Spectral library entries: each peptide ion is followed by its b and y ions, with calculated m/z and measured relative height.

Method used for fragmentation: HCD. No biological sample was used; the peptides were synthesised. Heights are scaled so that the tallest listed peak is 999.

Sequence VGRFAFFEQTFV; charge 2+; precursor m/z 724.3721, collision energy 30
(118.086,70) y1
(265.155,879) y2
(313.198,90) b3
(366.202,100) y3
(413.224,60) b7(2+)
(460.267,60) b4
(477.745,290) b8(2+)
(494.261,50) y4
(531.304,240) b5
(541.775,290) b9(2+)
(592.298,400) b10(2+)
(678.372,529) b6
(825.441,689) b7
(954.483,999) b8
(1082.542,569) b9
(1183.589,679) b10
(1330.658,60) b11

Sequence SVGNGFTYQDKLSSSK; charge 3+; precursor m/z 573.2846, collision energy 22
(187.108,200) b2
(244.129,20) b3
(578.796,30) y10(2+)
(652.330,20) y11(2+)
(680.841,80) y12(2+)
(737.862,50) y13(2+)
(766.373,999) y14(2+)

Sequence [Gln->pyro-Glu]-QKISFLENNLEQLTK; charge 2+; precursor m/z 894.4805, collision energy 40
(147.113,220) y1
(240.134,999) b2
(248.160,410) y2
(353.218,539) b3
(361.245,230) y3
(440.250,190) b4
(489.303,200) y4
(587.319,100) b5
(618.346,200) y5
(700.403,50) b6
(731.430,80) y6
(829.445,40) b7
(845.473,60) y7
(943.488,40) b8
(959.516,120) y8
(1057.531,60) b9
(1088.558,130) y9
(1170.615,20) b10
(1201.642,90) y10
(1348.711,20) y11
(1435.743,30) y12

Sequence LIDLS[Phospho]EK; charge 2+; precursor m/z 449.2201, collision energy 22
(147.113,40) y1
(227.175,400) b2
(276.155,30) y2
(342.202,60) b3
(392.678,20) y6(2+)
(443.154,30) y3
(556.238,50) y4
(671.265,999) y5
(784.349,230) y6

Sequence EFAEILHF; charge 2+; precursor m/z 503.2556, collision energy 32
(166.086,250) y1
(277.118,70) b2
(303.145,999) y2
(348.155,40) b3
(416.229,360) y3
(529.313,380) y4
(658.356,330) y5
(729.393,400) y6

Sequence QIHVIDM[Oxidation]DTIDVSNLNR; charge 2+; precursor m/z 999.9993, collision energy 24
(379.209,269) b3
(478.277,269) b4
(516.289,38) y4
(591.361,192) b5
(603.321,269) y5
(702.389,230) y6
(706.388,38) b6
(817.416,192) y7
(879.428,999) y15(2+)
(930.500,38) y8
(1031.548,154) y9
(1146.575,115) y10
(1293.610,192) y11
(1297.609,154) b11
(1396.678,77) b12
(1408.637,307) y12
(1521.721,384) y13
(1620.790,192) y14

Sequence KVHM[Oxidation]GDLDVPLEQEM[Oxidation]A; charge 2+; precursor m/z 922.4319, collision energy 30
(228.171,50) b2
(237.090,470) y2
(365.230,90) b3
(366.133,200) y3
(494.192,150) y4
(512.265,60) b4
(554.776,110) b10(2+)
(623.234,50) y5
(675.840,170) b12(2+)
(684.313,110) b6
(739.869,80) b13(2+)
(797.397,90) b7
(804.390,230) b14(2+)
(833.371,869) y7
(912.424,410) b8
(932.439,80) y8
(1011.493,999) b9
(1221.630,150) b11
(1350.672,110) b12

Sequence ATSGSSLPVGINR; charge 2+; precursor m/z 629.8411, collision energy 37
(173.092,70) b2
(175.119,60) y1
(289.162,50) y2
(328.198,50) y6(2+)
(402.246,20) y3
(459.267,110) y4
(558.336,40) y5
(655.389,999) y6
(768.473,110) y7
(855.505,170) y8
(942.537,90) y9
(999.558,120) y10
(1086.590,160) y11

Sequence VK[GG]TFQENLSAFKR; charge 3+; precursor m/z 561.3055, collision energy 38
(175.119,430) y1
(222.134,20) b3(2+)
(303.214,70) y2
(304.679,70) y5(2+)
(342.214,110) b2
(361.221,30) y6(2+)
(443.261,90) b3
(450.282,180) y3
(521.319,340) y4
(537.783,30) b8(2+)
(590.330,130) b4
(608.352,999) y5
(620.328,30) y10(2+)
(718.388,110) b5
(721.436,280) y6
(835.478,230) y7
(847.431,70) b6
(961.474,50) b7
(964.521,140) y8
(1092.580,60) y9
(1239.648,50) y10

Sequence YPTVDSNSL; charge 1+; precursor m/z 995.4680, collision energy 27
(219.134,20) y2
(261.123,230) b2
(333.177,40) y3
(362.171,310) b3
(420.209,40) y4
(461.239,420) b4
(535.236,90) y5
(576.266,999) b5
(634.304,260) y6
(663.298,360) b6
(735.352,110) y7
(777.341,470) b7
(832.405,500) y8
(864.373,490) b8